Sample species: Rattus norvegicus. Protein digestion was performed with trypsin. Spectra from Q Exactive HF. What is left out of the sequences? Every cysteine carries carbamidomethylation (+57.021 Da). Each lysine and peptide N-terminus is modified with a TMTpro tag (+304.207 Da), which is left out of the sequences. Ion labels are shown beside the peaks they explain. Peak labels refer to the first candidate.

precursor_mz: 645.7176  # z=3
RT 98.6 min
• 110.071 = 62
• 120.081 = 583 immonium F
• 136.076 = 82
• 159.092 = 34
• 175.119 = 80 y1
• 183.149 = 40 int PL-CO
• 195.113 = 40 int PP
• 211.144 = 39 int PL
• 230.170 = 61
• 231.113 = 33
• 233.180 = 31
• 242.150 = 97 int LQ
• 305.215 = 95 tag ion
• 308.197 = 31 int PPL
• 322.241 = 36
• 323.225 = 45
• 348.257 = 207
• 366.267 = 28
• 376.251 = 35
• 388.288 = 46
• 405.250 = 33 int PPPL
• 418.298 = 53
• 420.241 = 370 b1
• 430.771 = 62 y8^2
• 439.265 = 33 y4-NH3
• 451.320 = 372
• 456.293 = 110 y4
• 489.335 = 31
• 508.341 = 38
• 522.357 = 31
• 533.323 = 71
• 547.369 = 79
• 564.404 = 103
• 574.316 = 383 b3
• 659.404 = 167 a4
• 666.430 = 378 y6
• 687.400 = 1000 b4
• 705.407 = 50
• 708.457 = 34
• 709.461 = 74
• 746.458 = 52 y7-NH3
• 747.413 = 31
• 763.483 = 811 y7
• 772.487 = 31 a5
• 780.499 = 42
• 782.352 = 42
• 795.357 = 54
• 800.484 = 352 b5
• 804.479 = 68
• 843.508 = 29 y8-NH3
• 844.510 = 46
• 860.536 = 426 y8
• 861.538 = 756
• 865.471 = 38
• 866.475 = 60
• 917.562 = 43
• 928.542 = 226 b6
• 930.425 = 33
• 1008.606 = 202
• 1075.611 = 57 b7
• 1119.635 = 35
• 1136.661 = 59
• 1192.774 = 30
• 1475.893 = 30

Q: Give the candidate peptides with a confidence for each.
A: DPGLLQFPPPLPALR
Probability correct: 0.99

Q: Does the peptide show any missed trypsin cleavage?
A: No missed cleavages.

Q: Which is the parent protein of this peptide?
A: Delta(14)-sterol reductase LBR (Lbr, O08984), residues 242 to 256 (other genes whose proteins hold it: 1).

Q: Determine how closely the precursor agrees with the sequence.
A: Calculated m/z 645.7177 implies an error of -0.2 ppm.

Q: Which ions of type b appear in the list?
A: b1, b3, b4, b5, b6 and b7.